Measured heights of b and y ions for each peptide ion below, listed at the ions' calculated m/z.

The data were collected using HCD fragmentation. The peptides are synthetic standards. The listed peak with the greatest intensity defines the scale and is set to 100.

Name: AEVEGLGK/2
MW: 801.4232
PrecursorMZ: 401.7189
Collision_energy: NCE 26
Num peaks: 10
147.113 2 y1
201.087 56 b2
204.134 16 y2
300.155 5 b3
301.679 4 y6++
317.218 3 y3
374.240 25 y4
503.282 33 y5
602.351 100 y6
731.393 13 y7

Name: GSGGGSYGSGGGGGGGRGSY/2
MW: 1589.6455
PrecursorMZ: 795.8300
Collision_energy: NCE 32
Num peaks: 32
145.061 4 b2
182.081 3 y1
202.082 4 b3
259.104 12 b4
269.113 1 y2
316.125 7 b5
403.157 7 b6
482.236 3 y4
484.713 1 y12++
539.257 6 y5
566.221 5 b7
594.755 7 y14++
596.279 9 y6
623.242 3 b8
633.266 2 b17++
638.271 3 y15++
653.300 11 y7
666.782 2 y16++
695.293 2 y17++
705.293 2 b19++
710.322 14 y8
723.803 6 y18++
767.343 20 y9
824.365 26 y10
881.386 58 y11
968.418 39 y12
1025.439 100 y13
1188.503 32 y14
1275.535 10 y15
1332.556 6 y16
1389.578 2 y17
1446.599 2 y18

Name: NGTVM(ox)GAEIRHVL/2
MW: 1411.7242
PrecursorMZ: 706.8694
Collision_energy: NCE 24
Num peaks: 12
273.119 17 b3
524.330 17 y4
570.813 17 y10++
591.788 50 b11++
621.337 8 y11++
637.414 17 y5
641.322 100 b12++
649.848 17 y12++
894.516 33 y8
1041.551 42 y9
1045.510 8 b10
1140.619 8 y10

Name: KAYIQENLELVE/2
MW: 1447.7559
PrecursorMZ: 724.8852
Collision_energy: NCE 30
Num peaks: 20
148.060 38 y1
200.139 3 b2
247.129 68 y2
360.213 6 y3
363.203 5 b3
424.219 10 b7++
476.287 17 b4
480.761 17 b8++
489.255 2 y4
545.282 30 b9++
601.824 8 b10++
602.340 5 y5
604.345 8 b5
716.383 2 y6
733.388 7 b6
847.431 20 b7
960.515 24 b8
1089.557 100 b9
1202.642 71 b10
1301.710 4 b11

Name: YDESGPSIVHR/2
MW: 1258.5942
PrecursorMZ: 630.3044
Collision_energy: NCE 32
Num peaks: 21
175.119 49 y1
279.098 89 b2
312.178 38 y2
354.711 26 y6++
383.222 21 y7++
408.140 24 b3
411.246 49 y3
426.738 20 y8++
491.259 12 y9++
495.172 5 b4
524.330 11 y4
548.773 12 y10++
552.194 2 b5
611.362 18 y5
708.415 89 y6
736.278 3 b7
765.437 100 y7
852.469 90 y8
981.511 42 y9
1085.490 3 b10
1096.538 29 y10

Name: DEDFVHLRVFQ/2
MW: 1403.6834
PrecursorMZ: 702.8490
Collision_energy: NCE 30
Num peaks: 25
147.076 19 y1
245.077 22 b2
294.145 15 y2
360.104 68 b3
400.232 31 y6++
449.767 10 y7++
506.746 25 b8++
507.172 26 b4
523.301 17 y8++
549.314 26 y4
556.280 21 b9++
580.814 20 y9++
606.241 7 b5
629.814 16 b10++
645.336 11 y10++
662.398 44 y5
743.299 16 b6
799.457 100 y6
856.384 7 b7
898.526 38 y7
1012.485 6 b8
1045.594 9 y8
1111.553 8 b9
1160.621 12 y9
1258.621 8 b10

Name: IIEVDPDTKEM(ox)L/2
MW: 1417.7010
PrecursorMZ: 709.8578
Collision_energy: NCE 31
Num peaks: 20
132.102 2 y1
227.175 77 b2
279.137 5 y2
356.218 61 b3
408.180 2 y3
425.205 14 y7++
455.286 5 b4
482.718 5 y8++
536.275 10 y4
570.313 8 b5
570.793 2 b10++
637.323 21 y5
644.310 2 b11++
752.349 6 y6
849.402 100 y7
964.429 37 y8
1063.498 21 y9
1140.578 3 b10
1192.540 29 y10
1305.624 3 y11

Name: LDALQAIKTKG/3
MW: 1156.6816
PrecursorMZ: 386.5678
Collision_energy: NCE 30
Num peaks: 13
204.134 25 y2
229.118 36 b2
300.155 42 b3
305.182 30 y3
373.232 28 y7++
429.774 30 y8++
433.277 43 y4
465.293 17 y9++
522.806 32 y10++
546.361 36 y5
617.398 100 y6
745.457 51 y7
858.541 9 y8

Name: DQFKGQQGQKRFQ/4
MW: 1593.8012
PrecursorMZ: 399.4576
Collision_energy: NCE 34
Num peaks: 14
147.076 36 y1
244.093 14 b2
294.145 6 y2
382.214 32 y6++
402.223 18 y10+++
446.243 15 y7++
450.246 25 y3
451.246 17 y11+++
538.783 100 y9++
578.341 25 y4
602.831 46 y10++
706.399 5 y5
763.421 28 y6
891.480 11 y7

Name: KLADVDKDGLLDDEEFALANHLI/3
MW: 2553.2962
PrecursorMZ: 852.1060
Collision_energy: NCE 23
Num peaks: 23
132.102 14 y1
242.186 19 b2
245.186 35 y2
382.245 30 y3
428.250 35 b4
496.288 30 y4
567.325 59 y5
584.832 38 b11++
642.346 78 b6
680.409 46 y6
699.859 73 b13++
751.446 62 y7
764.380 54 b14++
828.902 92 b15++
898.515 49 y8
902.436 78 b16++
937.955 100 b17++
994.497 70 b18++
1087.037 35 b20++
1121.547 30 y20++
1155.566 27 b21++
1157.066 76 y21++
1213.608 49 y22++